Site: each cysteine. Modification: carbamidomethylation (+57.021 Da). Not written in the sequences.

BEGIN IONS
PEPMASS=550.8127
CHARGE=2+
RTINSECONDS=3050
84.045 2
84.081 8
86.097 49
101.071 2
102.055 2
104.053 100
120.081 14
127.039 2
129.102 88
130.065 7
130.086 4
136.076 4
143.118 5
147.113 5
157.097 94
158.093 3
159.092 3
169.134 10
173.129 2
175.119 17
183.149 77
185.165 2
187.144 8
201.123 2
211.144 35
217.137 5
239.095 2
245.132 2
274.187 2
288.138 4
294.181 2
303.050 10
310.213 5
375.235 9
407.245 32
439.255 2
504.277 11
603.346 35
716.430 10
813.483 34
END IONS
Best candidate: (carb)-LMPIVETVR
Reliability: 90%
Formula: C48H85N13O14S | Precursor mass error: +4.4 ppm | Matched intensity: 86%
What each peak is:
- 175.119: y1
- 274.187: y2
- 375.235: y3
- 504.277: y4
- 603.346: y5
- 716.430: y6
- 813.483: y7
- 407.245: y7++
- 157.097: b1
- 288.138: b2
- 158.093: y1-NH3
- 129.102: a1
- 173.129: int. TV-CO
- 183.149: int. PI-CO
- 201.123: int. TV
- 211.144: int. PI
- 310.213: int. PIV
- 439.255: int. PIVE
- 84.045: immonium E-H2O
- 86.097: immonium L/I
- 102.055: immonium E
- 104.053: immonium M

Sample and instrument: The proteins had been digested by trypsin. Mass spectrometer: Q Exactive. Fragmentation method: HCD.